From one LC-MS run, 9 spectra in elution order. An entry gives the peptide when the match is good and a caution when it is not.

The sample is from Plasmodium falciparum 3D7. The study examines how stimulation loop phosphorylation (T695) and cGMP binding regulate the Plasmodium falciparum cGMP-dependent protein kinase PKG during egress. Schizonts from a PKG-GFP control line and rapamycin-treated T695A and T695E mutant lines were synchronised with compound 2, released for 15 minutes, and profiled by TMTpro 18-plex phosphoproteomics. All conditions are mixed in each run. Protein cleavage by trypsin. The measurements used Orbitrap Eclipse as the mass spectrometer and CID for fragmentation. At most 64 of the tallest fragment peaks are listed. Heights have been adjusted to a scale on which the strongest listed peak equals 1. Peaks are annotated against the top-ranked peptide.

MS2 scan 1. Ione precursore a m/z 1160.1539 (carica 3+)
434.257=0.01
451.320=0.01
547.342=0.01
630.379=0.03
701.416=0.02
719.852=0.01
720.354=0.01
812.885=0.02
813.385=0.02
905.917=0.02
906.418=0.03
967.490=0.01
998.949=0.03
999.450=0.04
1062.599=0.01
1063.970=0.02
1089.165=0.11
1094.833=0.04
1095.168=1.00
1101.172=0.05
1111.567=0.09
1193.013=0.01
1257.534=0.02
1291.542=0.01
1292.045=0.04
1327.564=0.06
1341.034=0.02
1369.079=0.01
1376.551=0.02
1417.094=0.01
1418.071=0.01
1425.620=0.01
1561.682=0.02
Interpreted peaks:
451.32  y1 +K(tmtpro)
967.49  y5
719.85  y9^2
812.89  y11^2 +GE
905.92  y13^2 +GE
998.95  y15^2 +GE
434.26  b1 +(tmtpro)-E
547.34  b2 +I
1291.54  y20-98^2
630.38  b3-98
701.42  b4-98
720.35  y9^2 isotope
813.39  y11^2 isotope
906.42  y13^2 isotope
999.45  y15^2 isotope
Call: (tmtpro)-EIT(ph)AS(ph)EEEEGEGEGEREGEEEEEK(tmtpro), strong
Theoretical neutral mass: 3477.4366 Da
Protein match: Heat shock protein 90 (PF3D7_0708400, Q8IC05)
Observed mass: 3477.440 Da
Stretches of unproven order: T3-E9, G10-E11, G12-E13, G14-E15, R16-E19

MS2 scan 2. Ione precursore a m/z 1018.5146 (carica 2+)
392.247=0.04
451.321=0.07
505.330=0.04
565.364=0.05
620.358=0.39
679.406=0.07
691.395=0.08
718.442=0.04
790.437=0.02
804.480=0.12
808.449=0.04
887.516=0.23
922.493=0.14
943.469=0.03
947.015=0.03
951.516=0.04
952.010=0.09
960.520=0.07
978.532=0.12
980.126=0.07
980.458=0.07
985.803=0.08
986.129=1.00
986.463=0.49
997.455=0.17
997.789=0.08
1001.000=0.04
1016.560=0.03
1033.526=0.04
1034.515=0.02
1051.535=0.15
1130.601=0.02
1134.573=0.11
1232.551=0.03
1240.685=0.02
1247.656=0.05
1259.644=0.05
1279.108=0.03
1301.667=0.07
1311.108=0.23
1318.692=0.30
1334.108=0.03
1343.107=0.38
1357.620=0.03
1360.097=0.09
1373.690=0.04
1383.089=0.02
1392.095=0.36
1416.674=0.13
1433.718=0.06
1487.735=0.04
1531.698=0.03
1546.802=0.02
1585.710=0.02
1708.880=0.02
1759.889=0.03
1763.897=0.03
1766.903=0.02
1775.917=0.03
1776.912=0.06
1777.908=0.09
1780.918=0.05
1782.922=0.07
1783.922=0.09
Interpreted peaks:
451.32  y1 +K(tmtpro)
565.36  y2 +N
679.41  y3 +N
808.45  y4 +E
922.49  y5 +N
1051.54  y6 +E
1232.55  y7 +T(ph)
1416.67  y9 +AL
1531.70  y10 +D
392.25  b1 +(tmtpro)-S
505.33  b2 +I
620.36  b3 +D
691.40  b4 +A
804.48  b5 +L
1357.62  b9
1585.71  b11 +NN
790.44  y4-18
1033.53  y6-18
1034.52  y6-17
1134.57  y7-98
1247.66  y8-98
1318.69  y9-98
1433.72  y10-98
1546.80  y11-98
887.52  b6-98
1016.56  b7-98
1130.60  b8-98
1259.64  b9-98
1373.69  b10-98
1487.74  b11-98
Call: (tmtpro)-SIDALT(ph)ENENNK(tmtpro), very strong
Theoretical neutral mass: 2035.0120 Da
Protein match: Polyadenylate-binding protein-interacting protein 1, putative (PF3D7_1107300, Q8IIS9)
Observed mass: 2035.015 Da
Stretches of unproven order: none

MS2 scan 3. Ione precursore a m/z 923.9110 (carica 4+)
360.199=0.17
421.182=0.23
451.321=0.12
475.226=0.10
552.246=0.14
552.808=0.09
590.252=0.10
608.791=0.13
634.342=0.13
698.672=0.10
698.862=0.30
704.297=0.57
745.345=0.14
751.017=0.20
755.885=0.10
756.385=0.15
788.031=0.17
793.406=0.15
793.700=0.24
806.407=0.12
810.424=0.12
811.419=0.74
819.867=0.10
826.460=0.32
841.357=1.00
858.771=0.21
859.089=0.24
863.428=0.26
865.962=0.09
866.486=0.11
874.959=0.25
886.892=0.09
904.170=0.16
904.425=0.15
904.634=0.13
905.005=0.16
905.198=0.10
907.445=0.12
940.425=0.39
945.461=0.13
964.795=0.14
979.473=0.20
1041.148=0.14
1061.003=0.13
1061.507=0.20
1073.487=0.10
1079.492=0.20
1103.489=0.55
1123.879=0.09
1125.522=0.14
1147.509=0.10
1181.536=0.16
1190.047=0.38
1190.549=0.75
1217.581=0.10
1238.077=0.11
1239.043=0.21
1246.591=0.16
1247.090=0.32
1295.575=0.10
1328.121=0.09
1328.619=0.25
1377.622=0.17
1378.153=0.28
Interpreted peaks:
360.20  y3 +NAR
475.23  y4 +D
590.25  y5 +D
704.30  y6 +N
841.36  y7 +H
421.18  y7^2
940.43  y8 +V
1103.49  y9 +Y
552.25  y9^2
608.79  y10^2 +I
552.81  b7^2
634.34  b8^2 +Y
698.86  b9^2 +E
755.89  b10^2 +N
806.41  b11^2 +T
863.43  b12^2 +N
1239.04  b17^2
1295.58  b18^2 +I
979.47  b14-98^2
1061.00  b15-98^2
1125.52  b16-98^2
1190.05  b17-98^2
1246.59  b18-98^2
1328.12  b19-98^2
756.39  b10^2 isotope
1061.51  b15-98^2 isotope
1190.55  b17-98^2 isotope
1247.09  b18-98^2 isotope
1328.62  b19-98^2 isotope
Call: (tmtpro)-RNSLTNNYENTNYS(ph)YEEIYVHNDDNAR, very strong
Theoretical neutral mass: 3691.6137 Da
Protein match: Peptidase, putative (PF3D7_0321500, O97289)
Observed mass: 3691.615 Da
Stretches of unproven order: R1-N7, Y13-E17, N25-R27

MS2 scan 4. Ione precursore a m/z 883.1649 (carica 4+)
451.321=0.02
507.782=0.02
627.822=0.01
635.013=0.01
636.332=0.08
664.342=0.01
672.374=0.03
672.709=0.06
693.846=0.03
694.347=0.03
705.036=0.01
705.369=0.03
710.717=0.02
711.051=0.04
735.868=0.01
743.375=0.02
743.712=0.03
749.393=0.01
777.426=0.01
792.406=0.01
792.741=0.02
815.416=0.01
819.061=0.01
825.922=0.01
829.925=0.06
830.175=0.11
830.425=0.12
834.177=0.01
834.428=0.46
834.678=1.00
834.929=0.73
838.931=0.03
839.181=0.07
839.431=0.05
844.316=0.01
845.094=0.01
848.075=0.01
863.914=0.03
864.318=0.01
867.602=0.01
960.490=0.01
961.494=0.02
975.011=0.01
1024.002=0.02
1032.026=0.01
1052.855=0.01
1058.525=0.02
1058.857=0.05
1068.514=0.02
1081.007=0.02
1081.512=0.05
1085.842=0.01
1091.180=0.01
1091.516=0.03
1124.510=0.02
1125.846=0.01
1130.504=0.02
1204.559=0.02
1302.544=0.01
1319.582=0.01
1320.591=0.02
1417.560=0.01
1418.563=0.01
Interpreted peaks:
451.32  y1 +K(tmtpro)
507.78  y5^2
636.33  y7^2 +QE
693.85  y8^2 +D
705.04  y11^3 +IK(tmtpro)T(ph)
743.38  y12^3 +D
664.34  b3 +(tmtpro)-NNM
777.43  b4 +I
1302.54  b8
1417.56  b9 +D
627.82  y7-17^2
960.49  b6-98
1204.56  b8-98
1319.58  b9-98
1081.01  b13-98^2
694.35  y8^2 isotope
705.37  y11^3 isotope
743.71  y12^3 isotope
961.49  b6-98 isotope
1320.59  b9-98 isotope
1418.56  b9 isotope
Call: (tmtpro)-NNMINS(ph)EDDIK(tmtpro)T(ph)DQEYERDK(tmtpro), strong
Theoretical neutral mass: 3528.6303 Da
Protein match: Erythrocyte membrane protein pfemp3 (PF3D7_1133200, Q8II32)
Observed mass: 3528.630 Da
Stretches of unproven order: N1-M3, N5-D8, I10-T12, Q14-E15, Y16-D19

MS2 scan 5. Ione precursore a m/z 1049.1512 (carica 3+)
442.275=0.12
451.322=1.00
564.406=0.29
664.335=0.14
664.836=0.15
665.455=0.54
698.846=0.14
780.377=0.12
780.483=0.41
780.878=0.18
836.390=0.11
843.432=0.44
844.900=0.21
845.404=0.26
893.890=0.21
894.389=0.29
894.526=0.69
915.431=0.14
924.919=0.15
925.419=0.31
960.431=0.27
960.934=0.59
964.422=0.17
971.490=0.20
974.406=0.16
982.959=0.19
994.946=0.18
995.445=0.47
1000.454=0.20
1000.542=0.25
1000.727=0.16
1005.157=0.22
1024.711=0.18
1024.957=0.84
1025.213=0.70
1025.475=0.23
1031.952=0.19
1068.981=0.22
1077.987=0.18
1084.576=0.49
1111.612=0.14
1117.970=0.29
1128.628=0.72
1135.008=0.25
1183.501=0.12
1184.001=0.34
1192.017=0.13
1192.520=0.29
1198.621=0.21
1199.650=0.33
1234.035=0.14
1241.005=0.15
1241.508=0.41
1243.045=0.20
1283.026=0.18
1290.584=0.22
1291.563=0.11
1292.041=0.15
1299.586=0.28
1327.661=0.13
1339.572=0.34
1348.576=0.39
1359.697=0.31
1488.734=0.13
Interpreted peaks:
451.32  y1 +K(tmtpro)
564.41  y2 +L
665.46  y3 +T
780.48  y4 +D
894.53  y5 +N
1128.63  y7 +SF
1359.70  y9 +C(cam)A
1488.73  y10 +E
442.28  b1 +(tmtpro)-H
843.43  b5
971.49  b6 +Q
1084.58  b7 +I
1198.62  b8 +N
1327.66  b9 +E
664.34  b9^2
893.89  b12^2 +S(ph)YE
1183.50  b17^2
1241.01  b18^2 +D
698.85  b10-98^2
780.38  b11-98^2
844.90  b12-98^2
924.92  b13-98^2
960.43  b14-98^2
1192.02  b18-98^2
1283.03  b19-17^2
1339.57  b20-17^2
664.84  b9^2 isotope
780.88  b11-98^2 isotope
845.40  b12-98^2 isotope
894.39  b12^2 isotope
925.42  b13-98^2 isotope
960.93  b14-98^2 isotope
1184.00  b17^2 isotope
1192.52  b18-98^2 isotope
1241.51  b18^2 isotope
Call: (tmtpro)-HATNDQINES(ph)YEC(cam)ASFNDTLK(tmtpro), very strong
Theoretical neutral mass: 3144.4357 Da
Protein match: Bromodomain protein, putative (PF3D7_0110500, Q8I240)
Observed mass: 3144.432 Da
Stretches of unproven order: A2-D5, S10-Y11, C13-A14, S15-F16

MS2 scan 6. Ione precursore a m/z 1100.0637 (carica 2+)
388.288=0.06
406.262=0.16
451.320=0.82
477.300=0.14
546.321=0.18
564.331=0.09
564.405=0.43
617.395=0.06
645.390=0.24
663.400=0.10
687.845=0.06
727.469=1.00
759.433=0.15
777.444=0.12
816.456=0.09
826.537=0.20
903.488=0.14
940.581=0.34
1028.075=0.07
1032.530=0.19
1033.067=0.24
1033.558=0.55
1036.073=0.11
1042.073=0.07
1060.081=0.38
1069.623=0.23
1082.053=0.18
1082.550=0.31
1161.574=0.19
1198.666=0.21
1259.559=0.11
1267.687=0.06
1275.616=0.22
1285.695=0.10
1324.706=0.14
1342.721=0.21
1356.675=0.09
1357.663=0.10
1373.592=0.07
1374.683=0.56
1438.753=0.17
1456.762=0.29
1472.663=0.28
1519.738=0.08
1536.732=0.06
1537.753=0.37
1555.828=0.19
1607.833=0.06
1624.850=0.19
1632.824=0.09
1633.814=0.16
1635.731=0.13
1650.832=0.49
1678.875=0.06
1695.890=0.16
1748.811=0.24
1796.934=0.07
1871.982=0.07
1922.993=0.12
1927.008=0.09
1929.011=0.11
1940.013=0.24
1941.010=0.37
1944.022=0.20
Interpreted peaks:
451.32  y1 +K(tmtpro)
564.41  y2 +L
727.47  y3 +Y
826.54  y4 +V
940.58  y5 +N
1069.62  y6 +E
1198.67  y7 +E
1536.73  y10 +NGS(ph)
406.26  b1 +(tmtpro)-T
477.30  b2 +A
564.33  b3 +S
663.40  b4 +V
777.44  b5 +N
1259.56  b9
1373.59  b10 +N
1472.66  b11 +V
1635.73  b12 +Y
1748.81  b13 +L
1267.69  y8-98
1324.71  y9-98
1438.75  y10-98
1624.85  y12-98
1695.89  y13-98
546.32  b3-18
645.39  b4-18
759.43  b5-18
816.46  b6-18
903.49  b7-98
1032.53  b8-98
1161.57  b9-98
1275.62  b10-98
1374.68  b11-98
1537.75  b12-98
1650.83  b13-98
Call: (tmtpro)-TASVNGS(ph)EENVYLK(tmtpro), strong
Theoretical neutral mass: 2198.1117 Da
Protein match: Uncharacterized protein (PF3D7_1140400, Q8IHW1)
Observed mass: 2198.113 Da
Stretches of unproven order: G6-S7

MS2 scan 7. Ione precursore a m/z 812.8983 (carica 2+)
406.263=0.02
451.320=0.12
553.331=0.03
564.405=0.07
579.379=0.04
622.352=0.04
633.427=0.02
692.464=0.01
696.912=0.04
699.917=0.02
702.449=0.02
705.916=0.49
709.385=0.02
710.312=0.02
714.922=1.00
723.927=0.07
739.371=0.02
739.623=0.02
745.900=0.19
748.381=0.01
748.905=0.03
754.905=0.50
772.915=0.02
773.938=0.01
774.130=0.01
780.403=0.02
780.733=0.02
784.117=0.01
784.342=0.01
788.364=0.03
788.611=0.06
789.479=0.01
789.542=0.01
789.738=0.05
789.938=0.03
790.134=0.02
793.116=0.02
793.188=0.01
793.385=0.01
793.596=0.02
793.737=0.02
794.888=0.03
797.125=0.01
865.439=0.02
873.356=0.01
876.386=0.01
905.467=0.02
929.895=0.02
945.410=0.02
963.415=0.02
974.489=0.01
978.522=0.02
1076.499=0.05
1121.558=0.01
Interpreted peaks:
451.32  y1 +K(tmtpro)
564.41  y2 +L
905.47  y5 +SSS(ph)
406.26  b1 +(tmtpro)-T
553.33  b2 +F
633.43  y3-98
974.49  y6-98
1121.56  y7-98
622.35  b3-98
709.39  b4-98
876.39  b5-18
963.42  b6-98
1076.50  b7-98
Call: (tmtpro)-TFS(ph)SSS(ph)LK(tmtpro), weak; (tmtpro)-TFS(ph)SS(ph)SLK(tmtpro), very weak
Protein match: Phosphatidylinositol 4-phosphate 5-kinase (PIP5K, Q8I239)
Observed mass: 1623.782 Da

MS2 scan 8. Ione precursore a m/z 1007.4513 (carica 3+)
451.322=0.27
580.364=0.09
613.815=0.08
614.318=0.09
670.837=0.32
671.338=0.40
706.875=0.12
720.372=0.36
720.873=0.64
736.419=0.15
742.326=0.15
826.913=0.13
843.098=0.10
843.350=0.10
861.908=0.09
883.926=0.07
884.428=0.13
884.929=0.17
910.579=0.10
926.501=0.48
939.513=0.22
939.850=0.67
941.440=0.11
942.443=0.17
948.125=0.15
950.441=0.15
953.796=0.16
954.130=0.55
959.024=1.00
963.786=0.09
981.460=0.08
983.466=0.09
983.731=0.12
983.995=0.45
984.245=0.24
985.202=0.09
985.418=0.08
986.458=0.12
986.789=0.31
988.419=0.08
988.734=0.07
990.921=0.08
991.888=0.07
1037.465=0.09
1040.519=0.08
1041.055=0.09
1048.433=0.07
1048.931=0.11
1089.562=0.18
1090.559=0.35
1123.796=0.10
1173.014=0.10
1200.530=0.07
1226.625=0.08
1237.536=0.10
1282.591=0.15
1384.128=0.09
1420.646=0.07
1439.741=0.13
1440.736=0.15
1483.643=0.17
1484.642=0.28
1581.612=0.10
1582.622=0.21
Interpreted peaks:
451.32  y1 +K(tmtpro)
580.36  y2 +E
1581.61  y10
926.50  b5
1089.56  b6 +Y
1226.63  b7 +H
613.82  b7^2
670.84  b8^2 +N
1439.74  b9 +V
720.37  b9^2
883.93  b12^2 +PDD
941.44  b13^2 +D
1483.64  y10-98
742.33  y10-98^2
614.32  b7^2 isotope
671.34  b8^2 isotope
884.43  b12^2 isotope
884.93  b12^2 2nd isotope
1440.74  b9 isotope
1484.64  y10-98 isotope
Call: (tmtpro)-VMIYDYHNVPDDDNM(ox)MS(ph)EK(tmtpro), weak; (tmtpro)-VMIYDYHNVPDDDNMM(ox)S(ph)EK(tmtpro), weak
Protein match: Myosin E, putative (PF3D7_0613900, C6KSY1)
Observed mass: 3019.332 Da

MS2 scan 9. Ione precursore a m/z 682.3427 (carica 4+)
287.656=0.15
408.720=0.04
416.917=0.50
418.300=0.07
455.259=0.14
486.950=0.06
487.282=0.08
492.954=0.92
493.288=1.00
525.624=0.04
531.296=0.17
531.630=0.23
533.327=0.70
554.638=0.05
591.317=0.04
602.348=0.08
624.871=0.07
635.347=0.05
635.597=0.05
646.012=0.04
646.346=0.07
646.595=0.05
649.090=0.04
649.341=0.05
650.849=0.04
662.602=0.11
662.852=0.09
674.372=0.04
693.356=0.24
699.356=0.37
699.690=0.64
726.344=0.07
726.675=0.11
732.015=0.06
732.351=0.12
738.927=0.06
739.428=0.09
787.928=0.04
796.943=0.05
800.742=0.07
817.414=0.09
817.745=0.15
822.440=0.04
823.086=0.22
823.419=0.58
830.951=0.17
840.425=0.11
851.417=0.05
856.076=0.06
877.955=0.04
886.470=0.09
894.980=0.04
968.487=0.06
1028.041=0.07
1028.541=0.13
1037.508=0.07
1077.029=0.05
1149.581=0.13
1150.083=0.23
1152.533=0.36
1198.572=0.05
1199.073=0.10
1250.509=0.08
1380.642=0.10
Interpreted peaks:
287.66  y4^2
408.72  y6^2 +LE
624.87  y7^2 +K(tmtpro)
416.92  y7^3
455.26  y8^3 +D
738.93  y9^2 +I
492.95  y9^3
531.30  y10^3 +D
732.02  y14^3
418.30  b1 +(tmtpro)-I
533.33  b2 +D
693.36  b3 +C(cam)
840.43  b4 +F
968.49  b5 +Q
1250.51  b7 +S(ph)D
1077.03  b12^2
1198.57  b14^2 +NE
851.42  b15^3 +R
787.93  y10-17^2
830.95  y11-98^2
894.98  y12-98^2
1037.51  b6-98
1152.53  b7-98
1380.64  b9-98
1028.04  b12-98^2
1149.58  b14-98^2
493.29  y9^3 isotope
531.63  y10^3 isotope
732.35  y14^3 isotope
739.43  y9^2 isotope
1028.54  b12-98^2 isotope
1150.08  b14-98^2 isotope
1199.07  b14^2 isotope
Call: (tmtpro)-IDC(cam)FQS(ph)DIDK(tmtpro)LENERR, very strong
Theoretical neutral mass: 2725.3392 Da
Protein match: Nuclear segregation protein (PF3D7_0617200, C6KT13)
Observed mass: 2725.342 Da
Stretches of unproven order: L11-E12, N13-E14